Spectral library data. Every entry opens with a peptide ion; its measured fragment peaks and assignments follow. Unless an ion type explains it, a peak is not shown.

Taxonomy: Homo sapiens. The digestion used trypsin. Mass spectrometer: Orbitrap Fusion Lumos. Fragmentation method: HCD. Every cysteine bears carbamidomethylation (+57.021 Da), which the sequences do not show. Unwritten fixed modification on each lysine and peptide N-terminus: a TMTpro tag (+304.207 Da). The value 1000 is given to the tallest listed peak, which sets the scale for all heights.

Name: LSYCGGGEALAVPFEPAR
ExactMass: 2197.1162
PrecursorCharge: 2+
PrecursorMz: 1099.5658
productMz: [136.08,175.12,245.13,305.21,326.18,343.21,374.17,390.30,418.30,472.25,487.32,505.33,640.40,650.38,668.39,699.34,716.37,800.43,815.44,828.42,885.44,886.48,942.47,999.56,1070.60,1090.56,1128.53,1199.57,1256.66,1312.65,1313.68,1370.70,1383.69,1482.76,1530.74,1693.80,1780.83]
intensity: [26,166,32,206,105,551,55,337,618,62,55,233,70,73,214,68,1000,53,213,165,92,239,53,85,199,115,237,236,133,230,138,313,394,430,235,171,442]
annotation: ["imm Y","y1+","int. PF","cleaved tag","y3-NH3+","y3+","int. PFE","a1+","b1+","y4+","b2-H2O+","b2+","a3+","b3-H2O+","b3+","y6-NH3+","y6+","a4+","y7+","b4+","b5+","y8+","b6+","y9+","y10+","precursor-H2O++","b8+","b9+","y12+","b10+","y13+","y14+","b11+","b12+","y15+","y16+","y17+"]
Conf.: very high, 99%

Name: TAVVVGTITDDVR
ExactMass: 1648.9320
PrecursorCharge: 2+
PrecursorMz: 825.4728
productMz: [158.09,171.11,175.12,257.16,274.19,305.21,332.11,372.19,378.27,389.21,406.26,449.31,459.29,477.30,487.21,504.24,548.37,576.37,588.26,605.29,647.44,675.44,718.37,774.50,816.47,819.42,831.53,876.44,904.58,914.56,932.57,975.51,1027.65,1045.66,1074.58,1173.65,1244.68,1261.73,1376.76]
intensity: [18,20,142,40,1000,84,16,20,33,197,165,16,17,182,15,24,53,289,18,30,18,309,22,225,123,22,60,165,379,45,80,155,47,20,199,154,212,65,257]
annotation: ["y1-NH3+","int. AV","y1+","y2-NH3+","y2+","cleaved tag","int. TDD","y3-NH3+","a1+","y3+","b1+","a2+","b2-H2O+","b2+","y4-NH3+","y4+","a3+","b3+","y5-NH3+","y5+","a4+","b4+","y6+","b5+","precursor-H2O++","y7+","b6+","y8+","a7+","b7-H2O+","b7+","y9+","b8-H2O+","b8+","y10+","y11+","y12+","b10+","b11+"]
Conf.: very high, 99%

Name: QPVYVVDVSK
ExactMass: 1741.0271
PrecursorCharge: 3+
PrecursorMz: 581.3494
productMz: [136.08,171.15,187.11,199.14,215.10,235.14,263.14,302.13,305.21,314.17,319.21,360.19,362.21,405.28,433.27,451.32,477.23,520.34,530.32,538.35,601.40,629.39,637.42,673.35,734.43,752.45,764.46,775.43,792.46,833.50,851.51,863.53,891.52,950.58,990.59,1105.62,1113.64]
intensity: [289,25,65,23,57,66,82,20,44,110,11,20,11,24,472,441,70,11,18,1000,50,721,213,19,21,423,34,10,763,16,157,10,304,25,36,152,31]
annotation: ["imm Y","int. VV-CO","int. VS","int. VV","int. VD","int. VY-CO","int. VY","int. DVS","cleaved tag","int. VVD","y3++","int. PVY","int. VYV","a1+","b1+","y1+","int. YVVD","y2-H2O+","b2+","y2+","a3+","b3+","y3+","int. PVYVVD","y4-H2O+","y4+","a4+","b4-NH3+","b4+","y5-H2O+","y5+","a5+","b5+","y6+","b6+","b7+","y7+"]
Conf.: very high, 99%

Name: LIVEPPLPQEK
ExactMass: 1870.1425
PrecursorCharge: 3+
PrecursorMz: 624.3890
productMz: [167.12,195.11,198.12,226.12,227.10,229.12,305.21,308.20,345.71,354.71,355.16,390.30,394.24,394.73,403.24,418.30,451.32,503.39,531.38,556.84,562.35,580.36,630.45,691.40,708.42,731.50,759.49,787.46,805.47,856.55,918.56,1015.61,1038.69,1048.67,1066.68]
intensity: [15,20,39,134,13,22,61,95,71,23,43,32,16,95,504,179,321,18,240,228,30,341,260,57,90,51,1000,15,519,58,33,23,38,12,119]
annotation: ["int. PP-CO","int. PP","int. PQ-CO","int. PQ","int. EP","int. VE","cleaved tag","int. PPL","y3-H2O++","y3++","int. PQE","a1+","y4-H2O++","y4-NH3++","y4++","b1+","y1+","a2+","b2+","y7++","y2-H2O+","y2+","b3+","y3-NH3+","y3+","a4+","b4+","y4-H2O+","y4+","b5+","y5+","y6+","a7+","b7-H2O+","b7+"]
Conf.: very high, 99%

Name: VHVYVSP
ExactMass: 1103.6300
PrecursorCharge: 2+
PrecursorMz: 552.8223
productMz: [110.07,116.07,136.08,185.09,203.10,305.21,350.17,376.29,402.24,404.28,451.77,486.28,495.29,513.35,541.34,612.41,640.41,775.48,803.47,902.54,971.56]
intensity: [142,197,238,32,271,122,97,72,1000,350,191,200,189,56,849,113,479,39,263,97,33]
annotation: ["imm H","y1+","imm Y","y2-H2O+","y2+","cleaved tag","int. YVS","a1+","b4++","b1+","b5++","b6-H2O++","b6++","a2+","b2+","a3+","b3+","a4+","b4+","b5+","b6-H2O+"]
Conf.: high, 90%